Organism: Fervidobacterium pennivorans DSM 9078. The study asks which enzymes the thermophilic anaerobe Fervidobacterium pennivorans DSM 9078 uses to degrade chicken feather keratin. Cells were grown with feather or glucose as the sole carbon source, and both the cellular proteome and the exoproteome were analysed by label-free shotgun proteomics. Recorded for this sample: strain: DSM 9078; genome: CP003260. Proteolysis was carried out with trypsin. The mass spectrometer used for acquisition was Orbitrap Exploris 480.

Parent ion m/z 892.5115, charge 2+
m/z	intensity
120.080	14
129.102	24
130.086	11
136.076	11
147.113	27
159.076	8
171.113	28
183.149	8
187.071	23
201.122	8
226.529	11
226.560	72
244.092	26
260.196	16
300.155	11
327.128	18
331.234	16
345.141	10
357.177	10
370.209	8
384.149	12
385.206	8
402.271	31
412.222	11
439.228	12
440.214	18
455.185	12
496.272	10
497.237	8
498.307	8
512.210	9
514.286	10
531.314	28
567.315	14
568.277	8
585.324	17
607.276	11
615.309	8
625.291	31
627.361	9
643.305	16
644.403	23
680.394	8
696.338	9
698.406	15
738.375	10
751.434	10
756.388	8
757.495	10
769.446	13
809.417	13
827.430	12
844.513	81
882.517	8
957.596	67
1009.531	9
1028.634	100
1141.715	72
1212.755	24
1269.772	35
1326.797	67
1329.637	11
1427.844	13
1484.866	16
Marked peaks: 129.102 y1-H2O, 130.086 y1-NH3, 147.113 y1, 159.076 int. GT, 171.113 b2, 187.071 int. GE, 201.122 int. IS, 244.092 int. GEG, 260.196 y2, 300.155 b3, 331.234 y3, 345.141 int. GEGT, 357.177 b4, 385.206 int. IEAA, 402.271 y4, 440.214 b5-H2O, 497.237 b6-H2O, 514.286 y5-NH3, 531.314 y5, 615.309 a8, 625.291 b8-H2O, 643.305 b8, 644.403 y6, 738.375 b9-H2O, 756.388 b9, 809.417 b10-H2O, 827.430 b10, 844.513 y8, 957.596 y9, 1009.531 b12-H2O, 1028.634 y10, 1141.715 y11, 1212.755 y12, 1269.772 y13, 1326.797 y14, 1427.844 y15, 1484.866 y16
Peptide call: LGEGTGGALAISIIEAAIK, probability 99%
Formula: C79H138N20O26 | Monoisotopic mass: 1783.0091 Da | Mass error: -0.4 ppm | Bonds covered: 16 of 18 | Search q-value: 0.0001 | Observed mass: 1783.008 Da | Order taken from the database: L1-G2, S12-I13